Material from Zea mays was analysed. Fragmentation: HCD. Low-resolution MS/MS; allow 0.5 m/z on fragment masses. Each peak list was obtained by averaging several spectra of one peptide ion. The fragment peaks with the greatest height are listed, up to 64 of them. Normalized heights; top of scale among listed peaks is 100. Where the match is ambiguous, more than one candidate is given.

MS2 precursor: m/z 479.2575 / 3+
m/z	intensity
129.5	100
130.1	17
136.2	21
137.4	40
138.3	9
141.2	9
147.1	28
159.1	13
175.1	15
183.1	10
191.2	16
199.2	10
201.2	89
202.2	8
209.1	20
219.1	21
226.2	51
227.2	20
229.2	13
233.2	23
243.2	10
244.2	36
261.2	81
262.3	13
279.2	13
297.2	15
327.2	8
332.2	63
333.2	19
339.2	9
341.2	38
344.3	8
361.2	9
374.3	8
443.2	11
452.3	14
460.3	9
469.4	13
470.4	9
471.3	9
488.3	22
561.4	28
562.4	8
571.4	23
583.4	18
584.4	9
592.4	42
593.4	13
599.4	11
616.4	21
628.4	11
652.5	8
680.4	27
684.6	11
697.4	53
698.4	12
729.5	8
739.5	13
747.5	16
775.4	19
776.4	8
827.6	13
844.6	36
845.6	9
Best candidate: DLKPENFLFANK
Confidence: 99%
Close rivals: none close
Modified residues: none | Elemental formula: C67H102N16O19 | Calculated mass: 1434.7507 Da | Matched intensity: 40% | Order not shown by the fragments: D1-L2, K3-E5, L8-F9
Peaks accounted for: 130.1 -> y1-17 | 147.1 -> y1 | 201.2 -> a2 | 229.2 -> b2 | 243.2 -> y2-18 | 244.2 -> y2-17 | 261.2 -> y2 | 332.2 -> y3 | 339.2 -> b3-18 | 583.4 -> b5 | 584.4 -> b5 13C | 592.4 -> y5 | 593.4 -> y5 13C | 697.4 -> b6 | 698.4 -> b6 13C | 739.5 -> y6 | 844.6 -> b7 | 845.6 -> b7 13C